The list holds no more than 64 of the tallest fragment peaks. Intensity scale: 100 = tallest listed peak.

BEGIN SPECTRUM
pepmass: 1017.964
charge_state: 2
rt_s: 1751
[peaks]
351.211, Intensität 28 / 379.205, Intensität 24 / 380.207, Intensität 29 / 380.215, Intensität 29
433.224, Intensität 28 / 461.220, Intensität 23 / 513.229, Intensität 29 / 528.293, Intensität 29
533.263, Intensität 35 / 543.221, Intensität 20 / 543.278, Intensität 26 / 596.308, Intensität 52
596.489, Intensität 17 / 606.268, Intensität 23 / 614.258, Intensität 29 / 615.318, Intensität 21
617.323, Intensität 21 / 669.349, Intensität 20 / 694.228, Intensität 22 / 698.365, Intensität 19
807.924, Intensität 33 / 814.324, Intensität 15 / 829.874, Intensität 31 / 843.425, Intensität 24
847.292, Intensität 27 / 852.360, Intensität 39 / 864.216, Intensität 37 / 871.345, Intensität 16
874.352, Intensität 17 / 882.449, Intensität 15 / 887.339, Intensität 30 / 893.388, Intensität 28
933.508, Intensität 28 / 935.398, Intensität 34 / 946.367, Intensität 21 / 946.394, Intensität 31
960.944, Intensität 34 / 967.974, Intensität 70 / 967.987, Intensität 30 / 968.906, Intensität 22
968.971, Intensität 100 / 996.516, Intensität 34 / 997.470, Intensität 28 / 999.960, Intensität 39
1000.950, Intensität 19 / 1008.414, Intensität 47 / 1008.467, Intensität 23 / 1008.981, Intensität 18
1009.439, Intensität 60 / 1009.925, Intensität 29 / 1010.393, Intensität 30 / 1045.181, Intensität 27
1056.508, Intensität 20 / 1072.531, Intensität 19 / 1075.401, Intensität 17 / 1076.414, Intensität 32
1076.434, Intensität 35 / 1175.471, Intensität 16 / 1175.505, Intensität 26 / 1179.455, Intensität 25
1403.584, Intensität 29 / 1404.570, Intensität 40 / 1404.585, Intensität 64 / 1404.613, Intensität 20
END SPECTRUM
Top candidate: ASTVSSVTQVEVDENAY(ph)R
How sure: fairly high
Not ruled out: none in contention
PTMs: phosphorylation on Y17
Explained intensity: 17%
Backbone bonds with an ion: 5 of 17
From protein: Neuroepithelial cell-transforming gene 1 protein (NET1, Q7Z628)
Residues: 538-555
Species: Homo sapiens
Measured neutral mass: 2033.913 Da
Stretches of unproven order: A1-S6, T8-V10, D13-R18
Peak identities: 847.292: y6 | 946.367: y7 | 1075.401: y8 | 1403.584: y11 | 533.263: b6 | 843.425: b9-H2O | 1072.531: b11-NH3 | 968.971: precursor-H3PO4^2 | 1009.439: precursor-NH3^2

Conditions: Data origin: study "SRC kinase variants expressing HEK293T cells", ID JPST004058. The sample was taken from Homo sapiens. Experimental condition: strain: HEK293T; material: cell lysate; extract: TiO2 phosphopeptide enrichment. Proteins were digested with trypsin.